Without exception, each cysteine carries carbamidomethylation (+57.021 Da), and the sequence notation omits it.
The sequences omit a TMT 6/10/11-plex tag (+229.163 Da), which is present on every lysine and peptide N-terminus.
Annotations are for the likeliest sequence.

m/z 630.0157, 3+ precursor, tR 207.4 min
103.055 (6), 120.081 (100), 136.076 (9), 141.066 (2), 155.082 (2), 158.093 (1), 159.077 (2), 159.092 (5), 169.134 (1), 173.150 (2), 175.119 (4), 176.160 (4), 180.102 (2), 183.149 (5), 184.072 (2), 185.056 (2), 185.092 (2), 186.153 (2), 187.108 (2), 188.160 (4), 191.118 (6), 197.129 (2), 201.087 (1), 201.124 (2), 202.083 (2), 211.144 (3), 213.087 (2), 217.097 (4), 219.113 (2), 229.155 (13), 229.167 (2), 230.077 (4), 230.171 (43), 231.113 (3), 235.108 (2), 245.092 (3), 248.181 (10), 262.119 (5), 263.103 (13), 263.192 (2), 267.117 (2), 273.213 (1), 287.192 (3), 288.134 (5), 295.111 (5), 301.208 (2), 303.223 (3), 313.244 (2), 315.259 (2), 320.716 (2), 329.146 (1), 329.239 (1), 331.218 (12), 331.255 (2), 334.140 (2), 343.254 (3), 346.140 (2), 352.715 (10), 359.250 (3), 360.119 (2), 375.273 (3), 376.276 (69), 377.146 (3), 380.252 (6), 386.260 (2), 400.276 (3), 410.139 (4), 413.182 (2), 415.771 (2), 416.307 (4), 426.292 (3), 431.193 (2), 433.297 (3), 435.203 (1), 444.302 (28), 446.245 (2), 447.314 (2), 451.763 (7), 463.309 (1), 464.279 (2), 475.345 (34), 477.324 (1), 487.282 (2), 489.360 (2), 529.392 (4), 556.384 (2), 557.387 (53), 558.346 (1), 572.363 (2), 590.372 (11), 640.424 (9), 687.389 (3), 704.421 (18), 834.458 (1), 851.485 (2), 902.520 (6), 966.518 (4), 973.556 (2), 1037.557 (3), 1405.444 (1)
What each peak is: {"y1 +K": 376.276, "y2 +V": 475.345, "y3 +D": 590.372, "y4++ +N": 352.715, "b1 +T": 331.218, "b2 +L": 444.302, "b3 +L": 557.387, "b4 +M(ox)": 704.421, "b5 +F": 851.485, "b6 +D": 966.518, "b7 +A": 1037.557, "y1-NH3": 359.250, "y3-H2O": 572.363, "y4-NH3": 687.389, "y5-NH3": 834.458, "b2-H2O": 426.292, "b4-CH4SO": 640.424, "b6-CH4SO": 902.520, "b7-CH4SO": 973.556, "a1": 303.223, "a2": 416.307, "a3": 529.392, "int AF-CO": 191.118, "int ND-CO": 202.083, "int AF": 219.113, "int ND": 230.077, "int FD-CO": 235.108, "int FN": 262.119, "int FD": 263.103, "int M(ox)F-CO": 267.117, "int M(ox)F": 295.111, "int NDV": 329.146, "int FDA": 334.140, "int FND": 377.146, "int M(ox)FD": 410.139, "imm F": 120.081, "intact tag": 230.171}
Call: TLLM(ox)FDAFNDVK (99%)
Mods: oxidation on M4
Elemental formula: C81[13C]8H140N16[15N]2O24S
Error: +1.9 ppm
Intensity explained: 72%
Bonds covered: 11 of 11
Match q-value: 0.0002
Neutral mass: 1887.025 Da

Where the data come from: Proteolysis: trypsin. Spectra from Q Exactive HF, fragmentation method HCD.